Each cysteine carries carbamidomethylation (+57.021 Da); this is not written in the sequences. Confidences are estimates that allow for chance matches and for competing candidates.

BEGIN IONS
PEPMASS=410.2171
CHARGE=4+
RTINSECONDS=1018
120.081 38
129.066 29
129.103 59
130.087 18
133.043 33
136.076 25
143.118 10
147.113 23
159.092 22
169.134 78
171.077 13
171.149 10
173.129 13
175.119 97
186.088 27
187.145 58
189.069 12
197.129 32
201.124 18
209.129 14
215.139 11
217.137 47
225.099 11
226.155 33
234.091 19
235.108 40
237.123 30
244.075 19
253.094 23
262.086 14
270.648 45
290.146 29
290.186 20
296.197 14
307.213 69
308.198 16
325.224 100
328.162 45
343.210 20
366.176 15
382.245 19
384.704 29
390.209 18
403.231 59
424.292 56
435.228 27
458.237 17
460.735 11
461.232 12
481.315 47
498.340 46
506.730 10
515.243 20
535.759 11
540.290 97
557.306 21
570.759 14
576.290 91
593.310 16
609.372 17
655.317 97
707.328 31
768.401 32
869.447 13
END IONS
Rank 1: KPVVGQCTIDHLDR, probability 0.99
Elemental formula: C69H116N22O22S; Error: +2.3 ppm; Bonds covered: 12 of 13; Taxon: Mus musculus; Precursor neutral mass: 1636.839 Da
Peak annotations: b(3) = 325.224; y(5) = 655.317; y(1) = 175.119; y(4) = 540.290; internal-PV-CO = 169.134; b(3)-H2O = 307.213; y(3) = 403.231; internal-TI-CO = 187.145; b(4) = 424.292; b(5) = 481.315; y(4)++ = 270.648; y(5)++ = 328.162; C(cam) immonium = 133.043; b(2) = 226.155; y(6) = 768.401; internal-PV = 197.129; y(6)++ = 384.704; y(2) = 290.146; internal-GQ = 186.088; y(7)++ = 435.228; internal-DH = 253.094; y(8)++ = 515.243; internal-CT-CO = 234.091; internal-CT-H2O = 244.075; b(6) = 609.372; b(3)-NH3 = 308.198; internal-IDH = 366.176; b(2)-NH3 = 209.129; y(9)-NH3++ = 570.759; internal-PVV = 296.197; internal-CT = 262.086; y(7) = 869.447; internal-TI = 215.139; internal-DH-CO = 225.099; y(8)-NH3++ = 506.730

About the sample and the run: Sample organism: Mus musculus. Sample conditions: strain: GAN-KP gastric cancer cells; material: extracellular vesicles from conditioned medium. Enzymatic digestion was performed using trypsin. Run on Q Exactive.